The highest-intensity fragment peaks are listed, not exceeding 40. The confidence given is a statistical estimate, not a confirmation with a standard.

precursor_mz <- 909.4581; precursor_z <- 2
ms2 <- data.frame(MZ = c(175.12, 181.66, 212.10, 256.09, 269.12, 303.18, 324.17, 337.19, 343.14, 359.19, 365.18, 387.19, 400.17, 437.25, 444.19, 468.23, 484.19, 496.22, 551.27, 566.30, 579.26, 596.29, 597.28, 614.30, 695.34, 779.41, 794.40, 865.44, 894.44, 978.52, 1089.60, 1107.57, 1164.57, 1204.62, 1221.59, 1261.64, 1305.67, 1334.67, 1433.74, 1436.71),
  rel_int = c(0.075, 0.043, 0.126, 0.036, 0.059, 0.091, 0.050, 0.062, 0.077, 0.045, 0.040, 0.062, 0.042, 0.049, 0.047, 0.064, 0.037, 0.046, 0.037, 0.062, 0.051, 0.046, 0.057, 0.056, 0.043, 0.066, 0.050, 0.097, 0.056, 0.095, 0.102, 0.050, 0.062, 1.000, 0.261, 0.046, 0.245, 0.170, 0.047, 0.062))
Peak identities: 175.12 -> y1 +R, 566.30 -> y4 +YVE, 695.34 -> y5 +E, 794.40 -> y6 +V, 865.44 -> y7 +A, 978.52 -> y8 +L, 1107.57 -> y9 +E, 1204.62 -> y10 +P, 1305.67 -> y11 +T, 1436.71 -> y12 +M, 614.30 -> b6, 365.18 -> b4-NH3, 496.22 -> b5-NH3, 596.29 -> b6-H2O, 597.28 -> b6-NH3, 212.10 -> internal PN, 269.12 -> internal GPN, 343.14 -> internal PNM, 400.17 -> internal GPNM, 444.19 -> internal PNMT
Sequence: LGPNMTPELAVEYVER
Reliability: high
Modifications: none; Precursor mass error: -0.7 ppm; Intensity explained: 62%; Bond coverage: 10 of 15; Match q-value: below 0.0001; Protein: Phospho-2-dehydro-3-deoxyheptonate aldolase AroG (aroG, O53512); Location: 307-322; Taxon: Mycobacterium tuberculosis; Observed mass: 1816.902 Da

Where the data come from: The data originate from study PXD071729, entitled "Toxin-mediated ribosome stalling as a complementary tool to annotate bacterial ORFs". The material is from Mycobacterium tuberculosis H37Rv. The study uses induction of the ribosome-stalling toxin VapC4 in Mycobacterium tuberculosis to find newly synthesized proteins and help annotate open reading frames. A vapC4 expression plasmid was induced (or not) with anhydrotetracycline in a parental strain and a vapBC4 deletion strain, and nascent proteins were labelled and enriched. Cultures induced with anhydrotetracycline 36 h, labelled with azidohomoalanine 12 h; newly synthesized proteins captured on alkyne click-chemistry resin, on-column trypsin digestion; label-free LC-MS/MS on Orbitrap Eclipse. Protease used: trypsin. Acquired on Orbitrap Eclipse.